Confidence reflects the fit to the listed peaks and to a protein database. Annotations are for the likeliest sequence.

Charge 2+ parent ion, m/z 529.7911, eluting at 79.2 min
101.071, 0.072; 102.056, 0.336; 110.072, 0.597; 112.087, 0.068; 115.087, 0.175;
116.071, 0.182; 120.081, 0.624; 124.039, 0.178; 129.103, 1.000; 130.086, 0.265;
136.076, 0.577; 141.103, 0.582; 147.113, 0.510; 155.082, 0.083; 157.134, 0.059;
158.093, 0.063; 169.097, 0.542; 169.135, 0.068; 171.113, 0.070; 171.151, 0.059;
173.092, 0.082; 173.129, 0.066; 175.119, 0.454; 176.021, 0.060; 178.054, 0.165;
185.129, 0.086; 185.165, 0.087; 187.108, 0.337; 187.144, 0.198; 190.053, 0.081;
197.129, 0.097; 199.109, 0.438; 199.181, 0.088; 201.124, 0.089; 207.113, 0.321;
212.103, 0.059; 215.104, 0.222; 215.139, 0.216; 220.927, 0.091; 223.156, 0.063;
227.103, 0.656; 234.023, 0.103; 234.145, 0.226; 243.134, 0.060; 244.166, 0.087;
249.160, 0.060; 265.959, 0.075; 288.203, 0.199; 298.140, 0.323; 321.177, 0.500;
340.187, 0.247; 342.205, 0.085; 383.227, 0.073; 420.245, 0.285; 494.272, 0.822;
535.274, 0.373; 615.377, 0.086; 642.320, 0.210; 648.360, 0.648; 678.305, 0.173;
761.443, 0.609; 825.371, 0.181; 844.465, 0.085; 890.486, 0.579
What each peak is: 102.06 [immonium E] | 129.10 [y1-18] | 130.09 [y1-17] | 141.10 [a2] | 147.11 [y1] | 169.10 [b2] | 234.15 [y2] | 298.14 [b3] | 321.18 [y3] | 340.19 [int PEI] | 342.21 [int IID] | 420.25 [y4] | 494.27 [y9^2] | 535.27 [y5] | 648.36 [y6] | 761.44 [y7] | 890.49 [y8]
Candidate sequences: {"APEIIDVSSK": "secure, 99%"}
Molecular formula: C46H79N11O17
Monoisotopic mass: 1057.5655 Da
Precursor error: +2.0 ppm
Explained intensity: 49%
Organism: Homo sapiens
Neutral mass: 1057.568 Da
Order taken from the database: none

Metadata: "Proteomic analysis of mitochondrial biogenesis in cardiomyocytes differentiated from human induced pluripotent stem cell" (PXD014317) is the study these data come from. Organisms in this study: Homo sapiens and Mus musculus. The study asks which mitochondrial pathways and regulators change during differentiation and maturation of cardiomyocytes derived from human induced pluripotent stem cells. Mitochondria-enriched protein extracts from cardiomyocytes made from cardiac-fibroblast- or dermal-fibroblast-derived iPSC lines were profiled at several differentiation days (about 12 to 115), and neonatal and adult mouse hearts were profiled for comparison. The digestion used trypsin. Acquisition instrument: Q Exactive.